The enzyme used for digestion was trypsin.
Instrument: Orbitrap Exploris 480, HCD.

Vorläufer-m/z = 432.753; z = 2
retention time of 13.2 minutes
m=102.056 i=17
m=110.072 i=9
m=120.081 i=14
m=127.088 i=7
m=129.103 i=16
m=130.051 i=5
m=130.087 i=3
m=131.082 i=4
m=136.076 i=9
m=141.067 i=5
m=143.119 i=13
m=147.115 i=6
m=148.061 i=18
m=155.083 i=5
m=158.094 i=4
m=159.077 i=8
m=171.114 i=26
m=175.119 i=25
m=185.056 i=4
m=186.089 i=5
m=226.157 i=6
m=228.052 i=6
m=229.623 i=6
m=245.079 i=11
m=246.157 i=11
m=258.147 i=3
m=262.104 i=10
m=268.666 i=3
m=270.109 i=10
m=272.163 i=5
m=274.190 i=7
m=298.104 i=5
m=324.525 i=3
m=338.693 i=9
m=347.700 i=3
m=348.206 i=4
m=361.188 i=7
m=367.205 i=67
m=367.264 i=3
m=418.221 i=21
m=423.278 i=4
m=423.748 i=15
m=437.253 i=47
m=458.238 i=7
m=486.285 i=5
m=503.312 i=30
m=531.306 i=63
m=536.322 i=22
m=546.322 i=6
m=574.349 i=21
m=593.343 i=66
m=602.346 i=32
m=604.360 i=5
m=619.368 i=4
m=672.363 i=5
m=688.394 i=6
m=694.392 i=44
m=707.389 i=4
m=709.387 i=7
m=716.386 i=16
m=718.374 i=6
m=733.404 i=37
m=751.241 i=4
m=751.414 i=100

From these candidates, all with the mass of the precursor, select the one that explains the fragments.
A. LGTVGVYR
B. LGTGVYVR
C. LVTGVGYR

Answer B: LGTGVYVR. Count the b and y ions that match: 8 for A, 11 for B and 2 for C.

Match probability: 99%
Fragment annotation: internal GT-28 = 131.082; imm Y = 136.076; internal GT-18 = 141.067; a2 = 143.119; y1-17 = 158.094; internal GT = 159.077; b2 = 171.114; y1 = 175.119; internal TGV = 258.147; y4^2 = 268.666; b3 = 272.163; y2 = 274.190; y6-18^2 = 338.693; y6^2 = 347.700; y7-18^2 = 367.205; precursor-18^2 = 423.748; y3 = 437.253; y4 = 536.322; y5 = 593.343; y6 = 694.392; y7-18 = 733.404; y7 = 751.414